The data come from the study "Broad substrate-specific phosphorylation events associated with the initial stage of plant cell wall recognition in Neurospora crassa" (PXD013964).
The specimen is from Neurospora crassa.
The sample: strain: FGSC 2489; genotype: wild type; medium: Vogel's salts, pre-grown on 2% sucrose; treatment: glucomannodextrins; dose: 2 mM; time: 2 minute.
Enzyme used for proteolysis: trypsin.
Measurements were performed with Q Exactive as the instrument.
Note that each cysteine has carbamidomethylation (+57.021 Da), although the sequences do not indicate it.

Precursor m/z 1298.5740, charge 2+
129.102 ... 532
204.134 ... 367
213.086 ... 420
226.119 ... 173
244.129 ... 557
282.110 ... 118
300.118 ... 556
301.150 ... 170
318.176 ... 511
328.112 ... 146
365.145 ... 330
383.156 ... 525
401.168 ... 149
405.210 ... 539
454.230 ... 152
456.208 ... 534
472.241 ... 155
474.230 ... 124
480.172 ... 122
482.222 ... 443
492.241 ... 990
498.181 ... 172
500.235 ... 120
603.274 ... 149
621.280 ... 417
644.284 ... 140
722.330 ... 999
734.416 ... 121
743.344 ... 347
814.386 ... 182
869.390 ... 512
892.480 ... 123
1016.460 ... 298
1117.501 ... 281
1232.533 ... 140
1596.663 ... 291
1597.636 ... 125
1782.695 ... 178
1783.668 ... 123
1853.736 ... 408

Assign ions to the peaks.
[(204.13, "y(2) +GK"), (318.18, "y(3) +N"), (405.21, "y(4) +S"), (492.24, "y(5) +S"), (621.28, "y(6) +E"), (722.33, "y(7) +T"), (869.39, "y(8) +F"), (1016.46, "y(9) +F"), (1117.50, "y(10) +T"), (1232.53, "y(11) +D"), (1596.66, "y(15)"), (1853.74, "y(18) +AGE"), (244.13, "b(2) +KD"), (456.21, "b(4) +PD"), (644.28, "b(6) +ST"), (743.34, "b(7) +V"), (814.39, "b(8) +A"), (129.10, "y(1)-H2O"), (301.15, "y(3)-NH3"), (474.23, "y(5)-H2O"), (603.27, "y(6)-H2O"), (226.12, "b(2)-H2O"), (213.09, "int. DP"), (300.12, "int. PDS"), (328.11, "int. DPD"), (365.15, "int. GGSY"), (500.24, "int. PDSTV")]

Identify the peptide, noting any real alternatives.
1. KDPDSTVAGEGGSYDTFFTESSNGK 0.99

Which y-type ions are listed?
y2, y3, y4, y5, y6, y7, y8, y9, y10, y11, y15 and y18.

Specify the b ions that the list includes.
b2, b4, b6, b7 and b8.

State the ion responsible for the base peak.
The ion y(7) gives the peak at m/z 722.330; it corresponds to the last 7 residues (TESSNGK), charge 1+.

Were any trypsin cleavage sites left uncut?
Yes; the enzyme missed 1, after K1.